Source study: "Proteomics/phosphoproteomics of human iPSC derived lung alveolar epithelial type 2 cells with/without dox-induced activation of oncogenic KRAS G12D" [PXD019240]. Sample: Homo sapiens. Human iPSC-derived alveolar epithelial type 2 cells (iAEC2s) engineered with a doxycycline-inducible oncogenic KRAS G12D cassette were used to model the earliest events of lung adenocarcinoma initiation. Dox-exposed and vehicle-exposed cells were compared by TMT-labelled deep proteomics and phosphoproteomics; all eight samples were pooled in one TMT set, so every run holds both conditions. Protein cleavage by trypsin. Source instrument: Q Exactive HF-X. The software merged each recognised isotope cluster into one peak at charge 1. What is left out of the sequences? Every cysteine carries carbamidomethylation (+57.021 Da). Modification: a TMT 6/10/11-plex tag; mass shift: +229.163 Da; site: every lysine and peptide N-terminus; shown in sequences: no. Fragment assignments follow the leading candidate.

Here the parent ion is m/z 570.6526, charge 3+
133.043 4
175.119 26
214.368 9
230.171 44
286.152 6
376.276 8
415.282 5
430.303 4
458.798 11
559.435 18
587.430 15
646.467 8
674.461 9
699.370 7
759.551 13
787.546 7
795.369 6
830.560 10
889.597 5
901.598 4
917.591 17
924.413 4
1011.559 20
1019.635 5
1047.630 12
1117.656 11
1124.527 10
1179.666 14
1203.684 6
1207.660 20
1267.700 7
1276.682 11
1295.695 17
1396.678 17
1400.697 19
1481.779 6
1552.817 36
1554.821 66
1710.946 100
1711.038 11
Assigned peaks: y1 +R at 175.119; b1 +K at 587.430; b2 +S at 674.461; b3 +L at 787.546; b4(2+) +E at 458.798; b5 +M at 1047.630; b6 +C at 1207.660; y2-17 at 286.152; b7-18 at 1276.682; a1 at 559.435; a2 at 646.467; a3 at 759.551; a5 at 1019.635; a6 at 1179.666; C(cam) immonium at 133.043; intact tag at 230.171
Assignment: KSLEMCSIQR
P(correct): 99%
Elemental formula: C66[13C]8H130N18[15N]2O21S2; Precursor mass error: -0.6 ppm; Cleavages seen: 7 of 9; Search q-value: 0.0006; Organism: Homo sapiens; Precursor neutral mass: 1708.936 Da